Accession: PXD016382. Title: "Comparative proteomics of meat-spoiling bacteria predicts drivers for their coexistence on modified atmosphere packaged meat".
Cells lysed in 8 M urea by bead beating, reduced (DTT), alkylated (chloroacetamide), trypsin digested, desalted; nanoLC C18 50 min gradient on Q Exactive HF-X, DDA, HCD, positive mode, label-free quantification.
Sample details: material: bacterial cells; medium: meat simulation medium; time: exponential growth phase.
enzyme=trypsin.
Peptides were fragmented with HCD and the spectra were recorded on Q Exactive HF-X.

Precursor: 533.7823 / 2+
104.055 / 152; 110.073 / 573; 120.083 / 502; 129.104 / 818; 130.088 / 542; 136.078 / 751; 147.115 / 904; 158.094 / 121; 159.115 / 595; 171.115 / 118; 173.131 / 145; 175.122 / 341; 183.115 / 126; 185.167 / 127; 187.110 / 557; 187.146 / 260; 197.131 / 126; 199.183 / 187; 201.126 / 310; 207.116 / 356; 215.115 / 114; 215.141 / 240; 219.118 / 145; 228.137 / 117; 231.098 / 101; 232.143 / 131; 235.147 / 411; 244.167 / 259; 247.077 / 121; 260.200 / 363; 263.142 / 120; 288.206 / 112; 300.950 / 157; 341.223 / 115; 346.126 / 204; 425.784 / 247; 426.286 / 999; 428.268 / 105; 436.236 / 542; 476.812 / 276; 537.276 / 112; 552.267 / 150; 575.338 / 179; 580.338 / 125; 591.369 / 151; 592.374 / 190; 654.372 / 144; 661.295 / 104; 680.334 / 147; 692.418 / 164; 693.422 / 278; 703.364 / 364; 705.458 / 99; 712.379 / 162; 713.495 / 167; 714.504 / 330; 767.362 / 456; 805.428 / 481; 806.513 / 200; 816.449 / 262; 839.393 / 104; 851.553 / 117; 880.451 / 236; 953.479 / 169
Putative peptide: SVISQM(+15.99)VMR, probability 0.60 / SVISQMVM(+15.99)R, probability 0.40
The peaks do not settle the modification site.
Peak labels (first sequence):
159.115,a2
187.110,b2
767.362,y6
703.364,y6-CH4SO
175.122,y1
816.449,y7-CH4SO
880.451,y7
104.055,imm M
552.267,y4
680.334,y5
158.094,y1-NH3